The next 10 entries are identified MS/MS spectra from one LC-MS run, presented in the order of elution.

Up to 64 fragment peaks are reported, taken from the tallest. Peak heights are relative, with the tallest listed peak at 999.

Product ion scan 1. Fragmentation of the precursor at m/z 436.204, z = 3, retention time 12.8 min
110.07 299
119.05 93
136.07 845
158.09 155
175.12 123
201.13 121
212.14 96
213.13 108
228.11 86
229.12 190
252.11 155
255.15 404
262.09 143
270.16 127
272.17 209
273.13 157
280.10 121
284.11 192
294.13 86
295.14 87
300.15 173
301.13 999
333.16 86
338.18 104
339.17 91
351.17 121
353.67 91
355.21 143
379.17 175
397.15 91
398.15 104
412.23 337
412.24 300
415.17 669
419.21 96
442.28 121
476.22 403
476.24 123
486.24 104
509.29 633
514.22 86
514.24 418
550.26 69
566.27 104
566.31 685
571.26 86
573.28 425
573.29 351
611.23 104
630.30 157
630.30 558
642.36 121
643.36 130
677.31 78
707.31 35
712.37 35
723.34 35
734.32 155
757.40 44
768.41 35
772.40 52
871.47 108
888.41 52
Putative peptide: YHNVYGPGM[Oxidation]PR
Estimated confidence: 99%
Other contenders: -
Order not shown by the fragments: Y1-H2
Fragment annotation: b_2+ (301.13) | Imm-Y (136.07) | y_6-CH4SO+ (566.31) | b_3+ (415.17) | y_5-CH4SO+ (509.29) | y_6+ (630.30) | y_5+ (573.28) | b_4+ (514.24) | y_2-NH3+ (255.15) | y_4+ (476.22) | y_4-CH4SO+ (412.23) | Imm-H (110.07) | y_2+ (272.17) | a_2+ (273.13) | y_1-NH3+ (158.09) | internal HN (252.11) | b_6+ (734.32) | y_3-CH4SO+ (355.21) | y_1+ (175.12) | internal HNV (351.17) | b_3-NH3+ (398.15) | a_4+ (486.24) | y_3+ (419.21) | b_5+ (677.31) | b_8+ (888.41)

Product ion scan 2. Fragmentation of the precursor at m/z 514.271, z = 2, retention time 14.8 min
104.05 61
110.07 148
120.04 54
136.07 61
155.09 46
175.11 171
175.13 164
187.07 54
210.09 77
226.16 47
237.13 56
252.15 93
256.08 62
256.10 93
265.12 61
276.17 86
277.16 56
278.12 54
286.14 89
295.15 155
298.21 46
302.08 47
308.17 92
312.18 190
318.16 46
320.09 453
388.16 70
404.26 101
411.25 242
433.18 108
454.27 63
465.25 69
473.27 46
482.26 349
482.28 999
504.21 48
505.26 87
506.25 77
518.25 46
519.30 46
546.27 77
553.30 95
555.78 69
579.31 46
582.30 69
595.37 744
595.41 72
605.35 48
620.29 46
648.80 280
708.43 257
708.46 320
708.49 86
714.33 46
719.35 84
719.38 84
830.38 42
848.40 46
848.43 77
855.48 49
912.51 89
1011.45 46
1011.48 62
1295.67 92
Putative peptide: DGM[Oxidation]LLAVHR
Estimated confidence: 99%
Other contenders: -
Order not shown by the fragments: none
Fragment annotation: y_4+ (482.28) | y_5+ (595.37) | b_3+ (320.09) | b_5-CH4SO+ (482.26) | y_6+ (708.46) | y_3+ (411.25) | y_2+ (312.18) | y_1+ (175.11) | y_2-NH3+ (295.15) | Imm-H (110.07) | b_4+ (433.18) | b_6-CH4SO+ (553.30) | b_3-CH4SO+ (256.10) | internal AVH (308.17) | y_8+ (912.51) | prec-H2O++ (505.26) | b_5+ (546.27) | y_4-NH3+ (465.25) | Imm-M (104.05) | internal VH (237.13) | y_7+ (855.48) | b_3-H2O+ (302.08)

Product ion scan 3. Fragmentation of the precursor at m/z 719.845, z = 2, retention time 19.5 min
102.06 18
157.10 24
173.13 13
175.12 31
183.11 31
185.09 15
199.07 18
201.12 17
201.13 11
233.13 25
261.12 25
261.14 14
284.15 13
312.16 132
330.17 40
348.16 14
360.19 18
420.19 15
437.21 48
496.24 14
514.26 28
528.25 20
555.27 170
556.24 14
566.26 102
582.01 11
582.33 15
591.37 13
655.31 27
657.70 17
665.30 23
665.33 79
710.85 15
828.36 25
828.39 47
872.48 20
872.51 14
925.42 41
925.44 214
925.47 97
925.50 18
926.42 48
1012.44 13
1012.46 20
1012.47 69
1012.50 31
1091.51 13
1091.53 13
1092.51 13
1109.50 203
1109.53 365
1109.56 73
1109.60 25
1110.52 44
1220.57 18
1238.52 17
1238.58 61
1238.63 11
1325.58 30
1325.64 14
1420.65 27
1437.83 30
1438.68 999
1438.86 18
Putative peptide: LSEPSPYVEFDR
Estimated confidence: 99%
Other contenders: -
Order not shown by the fragments: F10-D11
Fragment annotation: prec+ (1438.68) | y_9+ (1109.53) | y_7+ (925.44) | y_9++ (555.27) | b_3-H2O+ (312.16) | y_4+ (566.26) | y_5+ (665.33) | y_8+ (1012.47) | y_10+ (1238.58) | y_3+ (437.21) | y_6+ (828.39) | y_9+ isotope (1110.52) | b_3+ (330.17) | b_2-H2O+ (183.11) | y_1+ (175.12) | y_11+ (1325.58) | b_5+ (514.26) | internal PY (261.12) | internal PY-CO (233.13) | internal PS-CO (157.10) | Imm-E (102.06) | y_10-H2O+ (1220.57) | internal PYV (360.19) | b_2+ (201.12) | prec-H2O++ (710.85) | internal PS (185.09) | y_3-NH3+ (420.19) | b_5-H2O+ (496.24) | internal SPY (348.16) | a_2+ (173.13) | y_9-H2O+ (1091.51) | y_9-NH3+ (1092.51)

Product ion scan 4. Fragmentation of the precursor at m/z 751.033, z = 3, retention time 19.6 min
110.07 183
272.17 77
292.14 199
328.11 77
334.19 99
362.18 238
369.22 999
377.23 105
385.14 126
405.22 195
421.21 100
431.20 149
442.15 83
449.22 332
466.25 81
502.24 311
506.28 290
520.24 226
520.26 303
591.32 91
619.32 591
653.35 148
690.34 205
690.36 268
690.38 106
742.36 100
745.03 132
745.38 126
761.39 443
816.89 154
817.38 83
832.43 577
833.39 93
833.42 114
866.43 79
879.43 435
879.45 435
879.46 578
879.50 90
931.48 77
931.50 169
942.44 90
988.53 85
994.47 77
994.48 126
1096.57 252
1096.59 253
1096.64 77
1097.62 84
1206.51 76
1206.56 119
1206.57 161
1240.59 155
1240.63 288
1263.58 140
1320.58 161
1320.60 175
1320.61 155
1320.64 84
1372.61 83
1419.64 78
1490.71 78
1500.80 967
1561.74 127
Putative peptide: [Gln->pyro-Glu]-QLHSAVAAAVGGPDDPEFHPPR
Estimated confidence: 99%
Other contenders: -
Order not shown by the fragments: Q1-H3, P13-D14, P16-E17, P21-R22
Fragment annotation: y_3+ (369.22) | b_6+ (619.32) | b_9+ (832.43) | b_8+ (761.39) | y_7+ (879.45) | b_4+ (449.22) | b_5-H2O+ (502.24) | b_5+ (520.26) | y_4+ (506.28) | b_7+ (690.36) | b_3+ (362.18) | Imm-H (110.07) | y_12+ (1320.60) | b_10+ (931.50) | b_14-NH3+ (1240.59) | y_16++ (816.89) | b_4-H2O+ (431.20) | y_5+ (653.35) | y_11+ (1263.58) | prec-H2O+++ (745.03) | y_15+ (1561.74) | prec-H2O+++ isotope (745.38) | internal GPDD (385.14) | y_8+ (994.48) | y_10+ (1206.56) | a_3+ (334.19) | a_6+ (591.32) | b_11+ (988.53) | b_10++ (466.25) | y_17++ (866.43) | y_14+ (1490.71) | y_2+ (272.17) | internal PDD (328.11)

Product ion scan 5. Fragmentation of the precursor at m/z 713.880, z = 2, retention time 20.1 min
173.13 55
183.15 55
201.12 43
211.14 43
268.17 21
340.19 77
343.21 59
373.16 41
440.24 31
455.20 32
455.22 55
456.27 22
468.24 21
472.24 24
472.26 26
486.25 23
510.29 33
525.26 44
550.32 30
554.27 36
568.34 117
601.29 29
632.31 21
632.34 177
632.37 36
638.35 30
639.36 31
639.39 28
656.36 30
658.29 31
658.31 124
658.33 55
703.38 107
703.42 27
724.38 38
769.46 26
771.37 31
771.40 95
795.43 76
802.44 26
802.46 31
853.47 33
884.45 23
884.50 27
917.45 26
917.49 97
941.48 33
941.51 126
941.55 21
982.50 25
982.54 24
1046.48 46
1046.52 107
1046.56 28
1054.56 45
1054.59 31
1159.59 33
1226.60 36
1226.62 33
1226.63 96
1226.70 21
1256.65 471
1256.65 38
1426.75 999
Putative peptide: TVGDLGLIGEEPAR
Estimated confidence: 99%
Other contenders: -
Order not shown by the fragments: T1-V2, G3-D4, P12-R14
Fragment annotation: prec+ (1426.75) | y_9+ (941.51) | y_6+ (658.31) | y_12+ (1226.63) | y_7+ (771.40) | y_3+ (343.21) | a_2+ (173.13) | y_4-NH3+ (455.22) | b_6-H2O+ (525.26) | b_2+ (201.12) | b_4+ (373.16) | y_10+ (1054.59) | b_7-H2O+ (638.35) | b_7+ (656.36) | y_5+ (601.29) | y_8+ (884.50) | y_4+ (472.26) | b_8+ (769.46) | b_5+ (486.25) | b_5-H2O+ (468.24)

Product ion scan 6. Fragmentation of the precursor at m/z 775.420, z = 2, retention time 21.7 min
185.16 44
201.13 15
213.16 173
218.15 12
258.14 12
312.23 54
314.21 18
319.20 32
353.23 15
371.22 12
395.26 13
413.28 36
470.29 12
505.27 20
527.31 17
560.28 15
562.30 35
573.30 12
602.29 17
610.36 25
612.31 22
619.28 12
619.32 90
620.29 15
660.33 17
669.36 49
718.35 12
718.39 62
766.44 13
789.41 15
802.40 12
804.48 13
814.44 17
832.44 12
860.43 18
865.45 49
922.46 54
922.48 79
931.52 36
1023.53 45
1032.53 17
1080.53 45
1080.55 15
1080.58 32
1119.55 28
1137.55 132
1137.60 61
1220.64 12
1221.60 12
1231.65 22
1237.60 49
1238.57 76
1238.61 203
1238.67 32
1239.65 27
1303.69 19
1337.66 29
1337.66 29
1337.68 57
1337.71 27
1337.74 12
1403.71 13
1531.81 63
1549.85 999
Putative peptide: VLVTGGTGFVGGWTAK
Estimated confidence: 99%
Other contenders: -
Order not shown by the fragments: V1-L2
Fragment annotation: prec+ (1549.85) | y_13+ (1238.61) | b_2+ (213.16) | y_12+ (1137.55) | y_6+ (619.32) | y_9+ (922.48) | y_7+ (718.39) | y_14+ (1337.68) | b_3+ (312.23) | y_8+ (865.45) | y_14++ (669.36) | y_10+ (1023.53) | a_2+ (185.16) | b_10+ (931.52) | b_4+ (413.28) | y_5+ (562.30) | y_3+ (319.20) | y_12-H2O+ (1119.55) | b_7-H2O+ (610.36) | b_13+ (1231.65) | y_4+ (505.27) | internal LVT (314.21) | b_9-H2O+ (814.44) | b_6+ (527.31) | y_6-NH3+ (602.29) | y_14-H2O++ (660.33) | y_11+ (1080.55) | y_2-NH3+ (201.13) | y_12-H2O++ (560.28) | prec-H2O++ (766.44) | b_15+ (1403.71) | b_4-H2O+ (395.26) | y_13-NH3+ (1221.60) | internal VTG (258.14) | b_9+ (832.44) | y_2+ (218.15) | internal LVTG (371.22) | b_5+ (470.29) | y_13-H2O+ (1220.64)

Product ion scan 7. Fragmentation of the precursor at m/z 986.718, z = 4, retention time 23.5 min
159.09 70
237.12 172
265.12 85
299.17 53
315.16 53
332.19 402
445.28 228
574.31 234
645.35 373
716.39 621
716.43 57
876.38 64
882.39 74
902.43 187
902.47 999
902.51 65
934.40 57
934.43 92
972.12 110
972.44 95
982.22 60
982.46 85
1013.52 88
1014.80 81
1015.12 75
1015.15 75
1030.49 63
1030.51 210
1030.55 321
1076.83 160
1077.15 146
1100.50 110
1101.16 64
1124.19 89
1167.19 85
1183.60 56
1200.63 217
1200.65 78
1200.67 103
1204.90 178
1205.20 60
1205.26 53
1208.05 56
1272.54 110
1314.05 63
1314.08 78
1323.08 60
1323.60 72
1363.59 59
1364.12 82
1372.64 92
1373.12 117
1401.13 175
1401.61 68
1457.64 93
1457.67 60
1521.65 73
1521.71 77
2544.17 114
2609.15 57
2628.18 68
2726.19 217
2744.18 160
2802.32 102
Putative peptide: TYTAEQM[Oxidation]HQM[Oxidation]GAVNAVAEHAELETVGLQWAAEINAK
Estimated confidence: 90%
Other contenders: -
Order not shown by the fragments: T1-Y2, T3-L22, N34-K36
Fragment annotation: y_8+ (902.47) | y_7+ (716.39) | y_3+ (332.19) | y_6+ (645.35) | y_5+ (574.31) | y_4+ (445.28) | b_25-H2O+ (2726.19) | y_9+ (1030.51) | b_33+++ (1204.90) | b_26++ (1401.13) | a_2+ (237.12) | b_29+++ (1076.83) | b_25+ (2744.18) | b_29+++ isotope (1077.15) | b_23+ (2544.17) | b_27+++ (972.12) | b_23++ (1272.54) | b_30+++ (1100.50) | b_26+++ (934.43) | b_25++ (1372.64) | b_31+++ (1124.19) | y_9-NH3+ (1013.52) | b_2+ (265.12) | b_32+++ (1167.19) | prec-NH3++++ (982.46) | b_25-NH3++ (1364.12) | b_28+++ (1014.80) | y_11+ (1200.65) | b_24-H2O++ (1314.08) | b_28++ (1521.71) | b_28+++ isotope (1015.12) | b_28+++ isotope (1015.15) | b_24+++ (882.39) | b_24++ isotope (1323.60) | Imm-W (159.09) | b_24-NH3+ (2628.18) | prec-H2O++++ (982.22) | b_24++ (1323.08) | b_27++ (1457.67) | b_22++ (1208.05) | y_11-NH3+ (1183.60) | internal GLQ (299.17) | y_3-NH3+ (315.16)

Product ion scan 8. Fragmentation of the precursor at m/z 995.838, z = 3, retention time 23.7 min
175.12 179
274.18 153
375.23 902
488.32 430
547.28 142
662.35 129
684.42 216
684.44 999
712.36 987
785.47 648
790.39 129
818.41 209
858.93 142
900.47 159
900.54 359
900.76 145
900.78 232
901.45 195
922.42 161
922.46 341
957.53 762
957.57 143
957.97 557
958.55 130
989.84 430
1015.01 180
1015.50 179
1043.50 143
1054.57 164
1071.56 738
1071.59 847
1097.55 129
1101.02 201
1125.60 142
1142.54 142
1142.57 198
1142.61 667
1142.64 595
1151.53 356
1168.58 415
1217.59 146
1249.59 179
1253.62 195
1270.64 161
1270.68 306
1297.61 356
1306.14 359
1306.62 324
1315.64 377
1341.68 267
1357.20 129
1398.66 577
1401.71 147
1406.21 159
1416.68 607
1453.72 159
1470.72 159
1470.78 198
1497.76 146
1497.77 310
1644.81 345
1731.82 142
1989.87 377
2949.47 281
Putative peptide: EGGVGVHSIFGGAFTVEAQANGDTPVITVR
Estimated confidence: 99%
Other contenders: -
Order not shown by the fragments: E1-G12, P25-V26
Fragment annotation: y_6+ (684.44) | y_3+ (375.23) | y_10+ (1071.59) | y_9+ (957.53) | y_11+ (1142.61) | y_7+ (785.47) | b_15+ (1416.68) | b_15-H2O+ (1398.66) | b_20++ (957.97) | prec-H2O+++ (989.84) | y_4+ (488.32) | b_13+ (1168.58) | b_14+ (1315.64) | y_8+ (900.54) | b_27++ (1306.14) | b_14-H2O+ (1297.61) | b_24++ (1151.53) | b_17+ (1644.81) | b_19++ (922.46) | b_27++ isotope (1306.62) | y_12+ (1270.68) | y_13+ (1341.68) | b_9-H2O+ (818.41) | b_23++ (1101.02) | y_14+ (1470.78) | y_12-NH3+ (1253.62) | b_21++ (1015.01) | b_21++ isotope (1015.50) | y_1+ (175.12) | b_26++ (1249.59) | y_10-NH3+ (1054.57) | y_17-H2O++ (900.47) | b_29++ (1406.21) | y_14-NH3+ (1453.72) | y_2+ (274.18) | b_16-H2O+ (1497.76) | b_22++ (1043.50) | y_11-NH3+ (1125.60) | b_24-H2O++ (1142.54) | y_9+ isotope (958.55) | y_13-H2O++ (662.35) | b_12+ (1097.55)

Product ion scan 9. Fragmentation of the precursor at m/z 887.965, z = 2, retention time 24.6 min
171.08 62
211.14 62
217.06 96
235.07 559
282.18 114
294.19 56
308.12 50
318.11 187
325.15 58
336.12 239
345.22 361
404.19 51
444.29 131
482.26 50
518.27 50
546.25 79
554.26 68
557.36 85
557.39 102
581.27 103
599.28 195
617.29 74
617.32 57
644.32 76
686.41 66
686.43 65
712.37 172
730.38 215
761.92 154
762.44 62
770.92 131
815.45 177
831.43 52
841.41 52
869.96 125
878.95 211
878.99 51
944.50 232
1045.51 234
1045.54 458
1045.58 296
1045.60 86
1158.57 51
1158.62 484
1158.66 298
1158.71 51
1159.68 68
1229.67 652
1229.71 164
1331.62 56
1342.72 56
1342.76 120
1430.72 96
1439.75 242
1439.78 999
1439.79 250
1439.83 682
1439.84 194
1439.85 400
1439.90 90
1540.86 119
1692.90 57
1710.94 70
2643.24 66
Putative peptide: M[Oxidation]STPLALTEEELVGLR
Estimated confidence: 99%
Other contenders: -
Order not shown by the fragments: M1-S2, G14-R16
Fragment annotation: y_13+ (1439.83) | y_11+ (1229.67) | b_2+ (235.07) | y_10+ (1158.62) | y_9+ (1045.54) | y_3+ (345.22) | b_3+ (336.12) | y_8+ (944.50) | b_7+ (730.38) | prec-H2O++ (878.95) | b_6-H2O+ (599.28) | b_3-H2O+ (318.11) | y_7+ (815.45) | b_7-H2O+ (712.37) | y_14-H2O++ (761.92) | y_4+ (444.29) | y_14++ (770.92) | y_12+ (1342.76) | y_14+ (1540.86) | internal PLA (282.18) | y_5+ (557.39) | b_2-H2O+ (217.06) | b_13+ (1430.72) | b_5+ (546.25) | b_6+ (617.29) | y_6+ (686.43) | b_2-CH4SO+ (171.08) | y_14-NH3++ (762.44) | internal PL (211.14) | b_12+ (1331.62) | b_8+ (831.43) | a_3+ (308.12) | b_5-CH4SO+ (482.26)

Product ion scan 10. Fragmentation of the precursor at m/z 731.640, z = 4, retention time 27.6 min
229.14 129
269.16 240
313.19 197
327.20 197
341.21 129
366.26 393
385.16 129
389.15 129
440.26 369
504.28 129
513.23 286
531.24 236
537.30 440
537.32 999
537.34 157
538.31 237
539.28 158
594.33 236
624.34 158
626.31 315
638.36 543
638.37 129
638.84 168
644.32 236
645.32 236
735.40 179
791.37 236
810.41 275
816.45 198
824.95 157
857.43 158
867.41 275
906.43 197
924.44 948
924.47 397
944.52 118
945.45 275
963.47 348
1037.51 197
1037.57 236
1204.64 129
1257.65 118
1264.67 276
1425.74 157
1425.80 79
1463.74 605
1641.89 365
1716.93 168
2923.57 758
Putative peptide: TATGEAIFTALQAIATVGAVIGGGDTPPPAR
Estimated confidence: 99%
Other contenders: -
Order not shown by the fragments: T1-A6, T9-A10, I14-V17, A19-V20, G24-D25, P28-R31
Fragment annotation: y_5+ (537.32) | y_10+ (924.44) | prec+ (2923.57) | y_6+ (638.36) | y_20++ (924.47) | y_4+ (440.26) | b_17-H2O+ (1641.89) | b_10+ (963.47) | b_7-H2O+ (626.31) | b_6-H2O+ (513.23) | y_14+ (1264.67) | y_8+ (810.41) | y_9+ (867.41) | b_10-H2O+ (945.45) | y_5++ (269.16) | y_5+ isotope (538.31) | b_6+ (531.24) | b_7+ (644.32) | b_8+ (791.37) | y_18-NH3++ (816.45) | internal ALQ (313.19) | internal VGAV (327.20) | y_10-H2O+ (906.43) | y_11+ (1037.51) | y_7-H2O+ (735.40) | b_18+ (1716.93) | y_14-NH3++ (624.34) | y_18++ (824.95) | y_2-NH3+ (229.14) | internal GAVI (341.21) | b_12+ (1204.64) | b_13-H2O+ (1257.65)

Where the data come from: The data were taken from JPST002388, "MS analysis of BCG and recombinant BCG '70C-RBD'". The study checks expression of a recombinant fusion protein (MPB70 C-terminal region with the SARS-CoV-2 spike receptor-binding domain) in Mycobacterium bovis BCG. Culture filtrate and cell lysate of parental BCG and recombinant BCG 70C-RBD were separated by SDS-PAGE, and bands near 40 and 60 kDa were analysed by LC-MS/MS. Digestion of the proteins employed trypsin. Run on TripleTOF 5600.